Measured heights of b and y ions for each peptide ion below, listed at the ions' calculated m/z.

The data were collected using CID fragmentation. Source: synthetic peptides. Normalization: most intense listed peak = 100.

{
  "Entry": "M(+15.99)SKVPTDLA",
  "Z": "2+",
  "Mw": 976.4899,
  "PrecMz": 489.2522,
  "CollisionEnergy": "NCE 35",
  "productMz": [444.73, 775.37, 388.19, 462.24, 516.27, 203.14, 363.17, 615.33, 660.34, 235.07, 743.43],
  "intensity": [100, 15, 12, 12, 11, 3, 2, 2, 2, 1, 1],
  "assignment": ["b(8)^2", "b(7)", "b(7)^2", "b(4)", "y(5)", "y(2)", "b(3)", "y(6)", "b(6)", "b(2)", "y(7)"]
}

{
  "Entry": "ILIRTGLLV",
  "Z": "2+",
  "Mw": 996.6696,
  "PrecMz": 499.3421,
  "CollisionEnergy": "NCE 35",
  "productMz": [440.80, 771.51, 767.51, 880.60, 227.18, 384.26, 231.17, 658.42, 654.43, 386.26, 442.80, 340.26, 884.59, 597.41, 344.25, 401.28, 248.68, 327.72],
  "intensity": [100, 94, 91, 43, 36, 30, 24, 17, 14, 12, 8, 6, 6, 4, 3, 3, 2, 2],
  "assignment": ["b(8)^2", "y(7)", "b(7)", "b(8)", "b(2)", "b(7)^2", "y(2)", "y(6)", "b(6)", "y(7)^2", "y(8)^2", "b(3)", "y(8)", "b(5)", "y(3)", "y(4)", "b(4)^2", "b(6)^2"]
}

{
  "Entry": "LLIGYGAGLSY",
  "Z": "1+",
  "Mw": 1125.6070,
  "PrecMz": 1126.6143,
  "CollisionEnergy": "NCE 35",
  "productMz": [858.51, 945.54, 745.42, 900.45, 787.36, 688.40, 567.28, 730.34, 617.37, 560.34, 1013.53, 510.26],
  "intensity": [100, 77, 56, 51, 48, 21, 20, 20, 7, 4, 4, 3],
  "assignment": ["b(9)", "b(10)", "b(8)", "y(9)", "y(8)", "b(7)", "y(6)", "y(7)", "b(6)", "b(5)", "y(10)", "y(5)"]
}

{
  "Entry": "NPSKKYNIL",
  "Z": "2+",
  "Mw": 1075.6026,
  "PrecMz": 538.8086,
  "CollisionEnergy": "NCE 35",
  "productMz": [481.79, 473.26, 416.72, 433.26, 778.48, 650.39, 427.23, 865.51, 212.10, 832.43, 718.39, 245.19, 278.17, 359.23, 555.32, 299.14, 945.52, 962.57],
  "intensity": [100, 59, 50, 38, 23, 15, 13, 12, 9, 7, 6, 5, 5, 5, 3, 2, 1, 1],
  "assignment": ["y(8)^2", "b(8)^2", "b(7)^2", "y(7)^2", "y(6)", "y(5)", "b(4)", "y(7)", "b(2)", "b(7)", "b(6)", "y(2)", "b(5)^2", "y(3)", "b(5)", "b(3)", "b(8)", "y(8)"]
}

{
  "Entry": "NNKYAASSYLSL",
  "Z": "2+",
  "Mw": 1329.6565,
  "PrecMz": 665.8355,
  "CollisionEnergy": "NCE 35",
  "productMz": [591.29, 600.29, 1112.54, 582.31, 749.36, 556.77, 999.45, 740.38, 608.81, 219.13, 974.48, 520.25, 836.39, 500.23, 811.42, 495.28, 332.22, 1102.58, 357.19, 229.09, 1216.62, 551.79, 1199.57, 375.18],
  "intensity": [100, 94, 74, 43, 40, 37, 33, 30, 29, 22, 20, 18, 18, 17, 13, 12, 11, 9, 8, 4, 4, 3, 3, 1],
  "assignment": ["b(5)", "b(11)^2", "b(10)", "y(5)", "b(7)", "b(10)^2", "b(9)", "y(7)", "y(11)^2", "y(2)", "y(9)", "b(4)", "b(8)", "b(9)^2", "y(8)", "y(4)", "y(3)", "y(10)", "b(3)", "b(2)", "y(11)", "y(10)^2", "b(11)", "b(7)^2"]
}